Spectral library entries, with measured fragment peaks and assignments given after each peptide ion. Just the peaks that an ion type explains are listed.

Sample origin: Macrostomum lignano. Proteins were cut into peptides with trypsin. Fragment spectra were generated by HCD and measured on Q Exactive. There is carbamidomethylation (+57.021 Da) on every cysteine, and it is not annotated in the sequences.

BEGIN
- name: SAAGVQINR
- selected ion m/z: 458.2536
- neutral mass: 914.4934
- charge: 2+
peak_mz | Relative intensity | annotation
101.0713 | 155 | Imm-Q
112.0872 | 59 | Imm-R-NH3
131.0815 | 999 | a2
158.0925 | 68 | y1-NH3
159.0763 | 917 | b2
175.1189 | 362 | y1
212.1028 | 63 | b3-H2O
228.1341 | 132 | internal AGV
230.1132 | 130 | b3
269.1240 | 73 | b4-H2O
272.1353 | 95 | y2-NH3
287.1346 | 121 | b4
289.1616 | 135 | y2
402.2456 | 251 | y3
513.2757 | 80 | y4-NH3
530.3041 | 523 | y4
629.3724 | 137 | y5
686.3934 | 564 | y6
757.4305 | 575 | y7
END
Probability correct: 99%